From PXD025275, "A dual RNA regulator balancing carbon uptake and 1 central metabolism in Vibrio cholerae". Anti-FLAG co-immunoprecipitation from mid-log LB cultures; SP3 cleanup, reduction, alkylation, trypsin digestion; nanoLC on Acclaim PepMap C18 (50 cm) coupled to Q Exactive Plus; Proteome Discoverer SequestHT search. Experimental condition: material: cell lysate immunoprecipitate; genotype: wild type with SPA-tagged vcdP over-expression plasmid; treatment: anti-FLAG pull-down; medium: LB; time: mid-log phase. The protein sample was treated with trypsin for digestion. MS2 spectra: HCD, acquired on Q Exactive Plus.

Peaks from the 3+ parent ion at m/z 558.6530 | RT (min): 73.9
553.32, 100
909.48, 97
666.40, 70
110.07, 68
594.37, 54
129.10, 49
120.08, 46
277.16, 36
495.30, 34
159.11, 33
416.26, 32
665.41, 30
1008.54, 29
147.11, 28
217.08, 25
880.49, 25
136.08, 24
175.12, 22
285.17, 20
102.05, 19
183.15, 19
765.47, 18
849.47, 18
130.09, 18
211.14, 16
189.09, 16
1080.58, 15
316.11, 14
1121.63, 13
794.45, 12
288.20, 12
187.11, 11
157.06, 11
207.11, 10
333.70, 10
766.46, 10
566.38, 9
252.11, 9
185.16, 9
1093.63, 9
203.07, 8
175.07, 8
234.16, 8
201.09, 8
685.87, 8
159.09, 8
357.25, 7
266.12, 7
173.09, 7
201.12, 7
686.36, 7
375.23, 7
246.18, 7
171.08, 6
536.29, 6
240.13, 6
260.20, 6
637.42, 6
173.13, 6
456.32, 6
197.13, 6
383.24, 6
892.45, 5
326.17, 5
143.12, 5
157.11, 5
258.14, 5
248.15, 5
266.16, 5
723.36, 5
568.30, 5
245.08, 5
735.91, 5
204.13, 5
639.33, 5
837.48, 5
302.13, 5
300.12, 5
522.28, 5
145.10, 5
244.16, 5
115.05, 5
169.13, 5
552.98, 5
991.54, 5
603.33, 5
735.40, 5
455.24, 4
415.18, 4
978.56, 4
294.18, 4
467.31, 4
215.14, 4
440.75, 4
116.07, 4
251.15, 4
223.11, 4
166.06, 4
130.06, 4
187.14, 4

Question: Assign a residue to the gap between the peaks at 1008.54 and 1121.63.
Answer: The difference is 113.09, which corresponds to leucine or isoleucine (L/I), residue mass 113.08.

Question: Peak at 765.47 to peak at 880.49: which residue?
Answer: The gap comes to 115.02. The residue that fits is aspartate (D), residue mass 115.03.

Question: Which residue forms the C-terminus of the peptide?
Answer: Residue: arginine (R).

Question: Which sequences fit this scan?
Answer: RQPLVAEDVIHQIR (prob. 99%)

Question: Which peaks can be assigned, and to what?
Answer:
102.05,immonium E
110.07,immonium H
157.11,y1-H2O
173.09,internal-AE-CO
175.12,y1
183.15,internal-PL-CO
201.09,internal-AE
211.14,internal-PL
217.08,internal-ED-CO
245.08,internal-ED
248.15,b4++
251.15,internal-IH
266.12,internal-HQ
277.16,y4++
285.17,b2
288.20,y2
316.11,internal-AED
333.70,y5++
383.24,y6++
415.18,internal-VAED
416.26,y3
440.75,y7++
455.24,b8++
467.31,a4
495.30,b4
536.29,y4-NH3
552.98,p-NH3+++
553.32,y4
566.38,a5
594.37,b5
665.41,b6
666.40,y5
765.47,y6
794.45,b7
837.48,p++
880.49,y7
892.45,b8-NH3
909.48,b8
1008.54,b9
1080.58,y9
1093.63,a10
1121.63,b10

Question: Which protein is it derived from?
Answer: Phospho-2-dehydro-3-deoxyheptonate aldolase (VC_0695, Q9KU34), residues 278 to 291.

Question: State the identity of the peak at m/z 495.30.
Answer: The annotation at m/z 495.30 is b4, which stands for the first 4 residues (RQPL), charge 1+.